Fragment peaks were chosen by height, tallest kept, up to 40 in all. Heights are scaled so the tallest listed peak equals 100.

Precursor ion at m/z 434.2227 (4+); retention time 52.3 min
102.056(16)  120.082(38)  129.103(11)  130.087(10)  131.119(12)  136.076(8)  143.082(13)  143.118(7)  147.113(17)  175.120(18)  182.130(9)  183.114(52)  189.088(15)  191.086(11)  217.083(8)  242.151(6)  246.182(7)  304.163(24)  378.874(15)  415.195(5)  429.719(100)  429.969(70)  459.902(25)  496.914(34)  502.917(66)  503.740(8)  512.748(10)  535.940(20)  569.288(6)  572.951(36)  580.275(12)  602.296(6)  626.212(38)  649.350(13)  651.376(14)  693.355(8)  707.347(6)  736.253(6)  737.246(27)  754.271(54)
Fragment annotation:
175.120,y1
304.163,y2
580.275,y4
693.355,y5
378.874,y8 3+
459.902,y10 3+
502.917,y11 3+
535.940,y12 3+
415.195,y3-H2O
512.748,b8-NH3 2+
569.288,b9-NH3 2+
707.347,b11-NH3 2+
429.719,prec-H2O 4+
429.969,prec-NH3 4+
102.056,imm E
120.082,imm F
Possible identities:
#1 QVENERRELFEER - almost certain
Mods: none | Precursor mass error: +7.2 ppm | Intensity explained: 51% | Backbone bonds with an ion: 8 of 12 | Organism: Homo sapiens

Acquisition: Origin (species): Homo sapiens. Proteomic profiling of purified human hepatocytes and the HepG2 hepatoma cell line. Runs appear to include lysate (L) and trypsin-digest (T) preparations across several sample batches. Recorded for this sample: method: Q Exactive, LC-MS/MS. Enzymatic digestion was performed using trypsin. Method used for fragmentation: HCD.